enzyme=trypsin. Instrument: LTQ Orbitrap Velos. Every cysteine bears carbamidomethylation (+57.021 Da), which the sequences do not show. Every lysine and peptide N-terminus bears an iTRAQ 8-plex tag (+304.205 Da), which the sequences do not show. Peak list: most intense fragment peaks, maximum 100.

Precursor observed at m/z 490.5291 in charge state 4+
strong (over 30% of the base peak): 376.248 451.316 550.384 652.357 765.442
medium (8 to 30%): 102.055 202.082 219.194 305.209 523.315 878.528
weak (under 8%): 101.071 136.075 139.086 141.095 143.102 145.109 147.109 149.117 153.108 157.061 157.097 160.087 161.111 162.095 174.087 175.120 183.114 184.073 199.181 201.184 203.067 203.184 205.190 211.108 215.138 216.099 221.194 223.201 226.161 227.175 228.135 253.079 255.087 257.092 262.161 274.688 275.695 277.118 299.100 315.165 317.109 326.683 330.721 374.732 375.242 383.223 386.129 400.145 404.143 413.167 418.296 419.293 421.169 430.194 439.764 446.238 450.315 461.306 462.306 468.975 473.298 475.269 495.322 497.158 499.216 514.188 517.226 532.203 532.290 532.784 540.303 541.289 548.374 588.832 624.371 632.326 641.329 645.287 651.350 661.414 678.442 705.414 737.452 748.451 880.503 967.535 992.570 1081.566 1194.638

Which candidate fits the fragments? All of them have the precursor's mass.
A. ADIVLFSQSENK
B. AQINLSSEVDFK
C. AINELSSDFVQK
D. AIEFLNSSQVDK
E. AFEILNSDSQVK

Chosen: E (AFEILNSDSQVK). The b and y ion matches total 3 for A, 3 for B, 4 for C, 10 for D and 16 for E.

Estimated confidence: 0.99
Fragment ions: 101.071 [imm(Q)]; 102.055 [imm(E)]; 174.087 [int NS-CO]; 199.181 [int IL-CO]; 202.082 [int NS]; 203.067 [int SD]; 216.099 [int SQ]; 226.161 [y1^2]; 227.175 [int IL]; 228.135 [int LN]; 275.695 [y2^2]; 277.118 [int FE]; 305.209 [intact tag]; 315.165 [int LNS]; 317.109 [int NSD]; 374.732 [y4-NH3^2]; 376.248 [b1]; 430.194 [int LNSD]; 451.316 [y1]; 475.269 [y6-H2O^2]; 495.322 [a2]; 523.315 [b2]; 532.290 [y7-H2O^2]; 532.784 [y7-NH3^2]; 541.289 [y7^2]; 550.384 [y2]; 588.832 [y8-H2O^2]; 624.371 [a3]; 652.357 [b3]; 661.414 [y3-NH3]; 678.442 [y3]; 748.451 [y4-NH3]; 765.442 [b4]; 878.528 [b5]; 880.503 [y5]; 967.535 [y6]; 992.570 [b6]; 1081.566 [y7]; 1194.638 [b8]